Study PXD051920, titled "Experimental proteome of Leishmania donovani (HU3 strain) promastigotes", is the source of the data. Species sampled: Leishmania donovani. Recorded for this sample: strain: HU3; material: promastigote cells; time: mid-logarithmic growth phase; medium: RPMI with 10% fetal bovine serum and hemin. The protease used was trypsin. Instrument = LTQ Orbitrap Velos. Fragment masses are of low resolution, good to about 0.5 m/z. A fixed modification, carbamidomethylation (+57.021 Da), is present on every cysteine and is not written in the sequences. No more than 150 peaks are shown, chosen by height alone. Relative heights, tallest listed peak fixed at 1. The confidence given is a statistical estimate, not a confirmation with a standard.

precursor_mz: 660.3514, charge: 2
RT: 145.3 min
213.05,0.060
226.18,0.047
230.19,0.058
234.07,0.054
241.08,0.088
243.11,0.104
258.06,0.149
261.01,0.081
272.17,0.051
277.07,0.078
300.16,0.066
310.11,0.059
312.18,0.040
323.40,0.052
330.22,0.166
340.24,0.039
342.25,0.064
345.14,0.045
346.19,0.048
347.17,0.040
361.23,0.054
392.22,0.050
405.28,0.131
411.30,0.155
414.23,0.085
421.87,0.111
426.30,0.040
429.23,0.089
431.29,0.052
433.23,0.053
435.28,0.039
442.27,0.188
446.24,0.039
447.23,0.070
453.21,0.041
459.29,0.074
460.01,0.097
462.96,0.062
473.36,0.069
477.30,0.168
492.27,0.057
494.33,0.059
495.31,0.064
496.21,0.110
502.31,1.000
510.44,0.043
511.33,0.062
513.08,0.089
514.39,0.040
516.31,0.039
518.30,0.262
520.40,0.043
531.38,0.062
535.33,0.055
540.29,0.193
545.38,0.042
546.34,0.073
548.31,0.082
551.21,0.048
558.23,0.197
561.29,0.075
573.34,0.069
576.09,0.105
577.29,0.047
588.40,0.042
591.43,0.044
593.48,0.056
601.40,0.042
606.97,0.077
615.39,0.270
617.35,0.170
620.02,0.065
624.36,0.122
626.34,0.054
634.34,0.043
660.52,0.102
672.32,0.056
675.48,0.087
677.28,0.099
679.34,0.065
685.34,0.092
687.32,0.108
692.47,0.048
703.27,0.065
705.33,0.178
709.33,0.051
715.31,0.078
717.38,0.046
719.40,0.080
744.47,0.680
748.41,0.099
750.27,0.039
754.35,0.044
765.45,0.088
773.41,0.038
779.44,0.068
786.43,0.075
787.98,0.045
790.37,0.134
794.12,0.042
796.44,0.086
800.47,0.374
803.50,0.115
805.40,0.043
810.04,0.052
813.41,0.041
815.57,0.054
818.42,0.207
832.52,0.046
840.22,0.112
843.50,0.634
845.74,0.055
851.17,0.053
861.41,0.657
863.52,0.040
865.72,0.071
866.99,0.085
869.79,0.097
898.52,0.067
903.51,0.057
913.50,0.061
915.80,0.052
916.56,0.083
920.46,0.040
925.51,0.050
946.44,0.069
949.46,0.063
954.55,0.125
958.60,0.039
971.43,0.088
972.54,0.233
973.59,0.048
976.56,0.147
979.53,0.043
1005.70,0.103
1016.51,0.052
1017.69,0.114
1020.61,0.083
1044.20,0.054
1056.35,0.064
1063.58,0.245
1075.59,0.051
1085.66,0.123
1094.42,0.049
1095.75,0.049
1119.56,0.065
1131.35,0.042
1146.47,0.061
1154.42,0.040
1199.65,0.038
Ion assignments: 405.28: y(3); 502.31: y(4); 615.39: y(5); 744.47: y(6); 843.50: y(7); 972.54: y(8); 1085.66: y(9); 477.30: b(4); 705.33: b(6); 818.42: b(7); 1016.51: b(9); 954.55: y(8)-H2O; 330.22: b(3)-H2O; 459.29: b(4)-H2O; 558.23: b(5)-H2O; 687.32: b(6)-H2O; 800.47: b(7)-H2O; 548.31: a(5); 973.59: y(8) iso1
Putative peptide: FSIEVEIPTER
How sure: 99%
Other candidates: none
Modifications: none | Elemental formula: C59H94N14O20 | Calculated mass: 1318.6769 Da | Precursor mass error: +8.6 ppm | Bonds covered: 8 of 10 | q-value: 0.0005 | Taxon: Leishmania donovani | Neutral mass: 1318.688 Da | Order not shown by the fragments: F1-S2, E10-R11